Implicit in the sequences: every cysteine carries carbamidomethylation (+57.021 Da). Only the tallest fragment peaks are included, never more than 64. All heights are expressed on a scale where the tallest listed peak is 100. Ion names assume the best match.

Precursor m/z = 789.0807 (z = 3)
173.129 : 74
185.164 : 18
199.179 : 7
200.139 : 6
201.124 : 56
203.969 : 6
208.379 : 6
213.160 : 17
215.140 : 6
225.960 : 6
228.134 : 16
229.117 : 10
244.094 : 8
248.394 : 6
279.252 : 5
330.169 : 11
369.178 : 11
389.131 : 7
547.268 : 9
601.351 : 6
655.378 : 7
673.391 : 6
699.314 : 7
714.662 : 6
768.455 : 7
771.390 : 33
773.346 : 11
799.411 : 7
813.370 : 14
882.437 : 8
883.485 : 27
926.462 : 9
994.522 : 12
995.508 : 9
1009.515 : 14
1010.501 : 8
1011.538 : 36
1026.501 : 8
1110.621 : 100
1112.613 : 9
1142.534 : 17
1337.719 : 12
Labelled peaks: 655.378 = y5, 768.455 = y6 +I, 883.485 = y7 +D, 1011.538 = y8 +Q, 1110.621 = y9 +V, 201.124 = b2 +TV, 330.169 = b3 +E, 1142.534 = b11, 994.522 = y8-NH3, 1009.515 = y18-H2O^2, 882.437 = b9-H2O, 173.129 = a2, 185.164 = internal IV-CO, 200.139 = internal NI-CO, 213.160 = internal IV, 228.134 = internal NI, 229.117 = internal VE, 244.094 = internal QD, 369.178 = internal PGVD
Call: TVEPGVDTTQNIVQDIFTFLK
Confidence in the match: 0.90
Other candidates: none in contention
Elemental formula: C107H169N25O35; Precursor error: -0.4 ppm; Bonds covered: 8 of 20; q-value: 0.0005; Taxon: Danio rerio; Residues whose order the peaks leave open: T1-V2, P4-N11, F17-K21

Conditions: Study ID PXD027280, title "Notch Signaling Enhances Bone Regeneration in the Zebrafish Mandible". Taxon: Danio rerio. Experimental condition: material: regenerating mandible tissue. Protein digestion was performed with trypsin. Instrument: Q Exactive HF. Peaks come from MaxQuant's processed lists, in which most multiply charged fragments are given as 1+.